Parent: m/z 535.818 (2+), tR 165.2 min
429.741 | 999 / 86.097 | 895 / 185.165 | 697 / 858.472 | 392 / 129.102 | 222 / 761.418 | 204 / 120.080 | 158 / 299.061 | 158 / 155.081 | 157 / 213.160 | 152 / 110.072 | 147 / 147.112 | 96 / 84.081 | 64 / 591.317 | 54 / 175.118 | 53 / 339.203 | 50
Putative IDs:
* VIPGLALMEK | fairly high
Chemical formula: C49H87N11O13S
Explained intensity: 89%
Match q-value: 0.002
From protein: Uncharacterized protein (PP_1959, Q88LH3)
Species: Pseudomonas putida
Neutral mass: 1069.621 Da
Stretches of unproven order: V1-I2, G4-L5, A6-E9
Ions assigned: 84.081 = K-17 immonium | 86.097 = L/I immonium | 129.102 = y1-18 | 147.112 = y1 | 155.081 = internal-PG | 185.165 = a2 | 213.160 = b2 | 339.203 = internal-PGLA | 429.741 = y8(2+) | 591.317 = y5 | 761.418 = y7 | 858.472 = y8

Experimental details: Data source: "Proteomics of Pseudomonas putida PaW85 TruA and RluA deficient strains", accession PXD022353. The sample was taken from Pseudomonas putida KT2440. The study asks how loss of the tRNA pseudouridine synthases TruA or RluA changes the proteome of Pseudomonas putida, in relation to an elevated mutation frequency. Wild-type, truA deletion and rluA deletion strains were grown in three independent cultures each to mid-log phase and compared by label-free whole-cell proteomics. Sample details: strain: PaW85 (KT2440 isogenic); material: whole cells; genotype: wild type; medium: M9 glucose + casamino acids; time: mid-log phase. Digested with trypsin. The instrument was LTQ Orbitrap XL.